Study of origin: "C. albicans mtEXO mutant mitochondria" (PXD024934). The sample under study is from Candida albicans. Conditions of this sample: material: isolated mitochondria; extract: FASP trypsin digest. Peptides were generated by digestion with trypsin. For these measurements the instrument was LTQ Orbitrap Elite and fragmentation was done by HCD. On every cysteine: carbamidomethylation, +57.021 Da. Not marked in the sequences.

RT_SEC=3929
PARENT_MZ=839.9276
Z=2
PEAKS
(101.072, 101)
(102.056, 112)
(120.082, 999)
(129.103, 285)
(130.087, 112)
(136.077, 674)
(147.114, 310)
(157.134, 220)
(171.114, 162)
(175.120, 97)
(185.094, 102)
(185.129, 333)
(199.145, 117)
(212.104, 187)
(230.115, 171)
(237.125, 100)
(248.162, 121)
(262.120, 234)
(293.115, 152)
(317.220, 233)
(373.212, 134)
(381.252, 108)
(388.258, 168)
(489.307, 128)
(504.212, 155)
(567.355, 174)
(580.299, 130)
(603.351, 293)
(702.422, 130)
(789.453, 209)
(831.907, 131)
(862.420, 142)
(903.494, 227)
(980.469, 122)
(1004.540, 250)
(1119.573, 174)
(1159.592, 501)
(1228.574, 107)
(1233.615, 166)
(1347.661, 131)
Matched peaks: 147.114 [y1 +K] | 317.220 [y3 +GI] | 388.258 [y4 +A] | 489.307 [y5 +T] | 603.351 [y6 +N] | 702.422 [y7 +V] | 789.453 [y8 +S] | 903.494 [y9 +N] | 1004.540 [y10 +T] | 1119.573 [y11 +D] | 1233.615 [y12 +N] | 1347.661 [y13 +N] | 185.129 [b2 +LA] | 129.103 [y1-H2O] | 130.087 [y1-NH3] | 157.134 [a2] | 171.114 [internal GI] | 212.104 [internal TAG-H2O] | 230.115 [internal TAG] | 262.120 [internal FN] | 120.082 [F immonium]
First choice: LAFNNDTNSVNTAGIK
Certainty: 99%
Next best: none found
PTMs: none; Precursor mass error: +5.0 ppm; Share of listed intensity explained: 61%; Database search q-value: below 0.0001; Protein match: Sam51p (SAM51, A0A1D8PN01); Neutral mass: 1677.841 Da; Order not shown by the fragments: L1-A2, G14-I15